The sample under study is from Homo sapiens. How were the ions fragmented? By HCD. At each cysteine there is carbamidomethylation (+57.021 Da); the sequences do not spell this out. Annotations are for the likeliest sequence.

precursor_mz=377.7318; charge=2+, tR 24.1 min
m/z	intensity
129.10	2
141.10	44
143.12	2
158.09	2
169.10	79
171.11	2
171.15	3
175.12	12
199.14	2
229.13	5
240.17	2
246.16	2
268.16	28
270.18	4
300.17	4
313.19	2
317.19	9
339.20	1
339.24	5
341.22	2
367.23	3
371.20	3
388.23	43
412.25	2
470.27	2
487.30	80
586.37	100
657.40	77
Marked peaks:
175.12 → y1 +R
246.16 → y2 +A
317.19 → y3 +A
388.23 → y4 +A
487.30 → y5 +V
586.37 → y6 +V
657.40 → y7 +A
169.10 → b2 +PA
268.16 → b3 +V
367.23 → b4 +V
158.09 → y1-NH3
229.13 → y2-NH3
300.17 → y3-NH3
371.20 → y4-NH3
470.27 → y5-NH3
141.10 → a2
240.17 → a3
339.24 → a4
143.12 → AV-CO internal
171.11 → AV internal
171.15 → VV-CO internal
199.14 → VV internal
270.18 → AVV internal
313.19 → VAAA internal
341.22 → AVVA internal
Best match: PAVVAAAR (high, 99%)
Precursor error: -0.9 ppm
Intensity explained: 99%
Backbone bonds with an ion: 7 of 7
Protein: DNA-3-methyladenine glycosylase (MPG, P29372)
Species: Homo sapiens
Observed mass: 753.449 Da
Residues the ladder does not order: none